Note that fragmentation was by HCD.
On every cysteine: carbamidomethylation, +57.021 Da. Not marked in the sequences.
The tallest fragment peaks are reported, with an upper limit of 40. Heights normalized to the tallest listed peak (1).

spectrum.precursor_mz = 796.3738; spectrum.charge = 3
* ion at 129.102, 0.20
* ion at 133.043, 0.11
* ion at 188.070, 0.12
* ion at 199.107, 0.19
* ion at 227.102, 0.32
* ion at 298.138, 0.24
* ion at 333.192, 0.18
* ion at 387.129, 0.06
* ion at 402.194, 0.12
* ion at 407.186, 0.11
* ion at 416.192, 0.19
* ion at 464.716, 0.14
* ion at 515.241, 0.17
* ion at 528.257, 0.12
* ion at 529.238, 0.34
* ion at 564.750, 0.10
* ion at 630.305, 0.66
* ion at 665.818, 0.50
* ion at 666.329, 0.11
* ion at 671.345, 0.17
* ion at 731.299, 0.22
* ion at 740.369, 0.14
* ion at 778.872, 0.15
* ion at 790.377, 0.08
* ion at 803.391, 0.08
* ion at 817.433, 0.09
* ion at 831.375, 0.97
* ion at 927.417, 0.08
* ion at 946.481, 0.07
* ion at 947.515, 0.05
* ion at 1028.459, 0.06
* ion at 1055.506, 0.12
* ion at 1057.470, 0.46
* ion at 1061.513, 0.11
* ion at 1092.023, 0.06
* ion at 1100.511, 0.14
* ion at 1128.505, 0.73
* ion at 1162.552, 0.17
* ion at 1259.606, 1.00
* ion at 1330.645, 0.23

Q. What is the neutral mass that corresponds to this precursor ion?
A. 2386.100 Da, from (m/z − 1.00728) × 3.

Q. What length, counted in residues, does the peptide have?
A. A total of 20 residues.

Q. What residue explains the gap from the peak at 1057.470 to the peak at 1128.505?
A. Gap of 71.035 observed, consistent with residue mass 71.037 for alanine (A).

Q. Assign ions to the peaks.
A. y2 +KW (333.19); y6 (817.43); y7 +E (946.48); y8 +D (1061.51); y9 +T (1162.55); y10 +P (1259.61); y10^2 (630.31); y11 +A (1330.65); y11^2 (665.82); y13^2 +PE (778.87); b6 (671.35); b7 +C (831.38); b7^2 (416.19); b8^2 +P (464.72); b9 +E (1057.47); b9^2 (529.24); b10 +A (1128.51); b7-H2O^2 (407.19); a10 (1100.51); precursor-H2O^3 (790.38); internal PT (199.11); internal PE (227.10); internal PEA (298.14); internal PTDECK (731.30); imm. C(cam) (133.04)

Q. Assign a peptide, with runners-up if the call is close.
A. NLREGTCPEAPTDECKPVKW - 99%

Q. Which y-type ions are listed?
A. y2, y6, y7, y8, y9, y10, y11 and y13.

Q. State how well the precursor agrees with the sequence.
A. A theoretical m/z of 796.3755 puts the error at -2.1 ppm.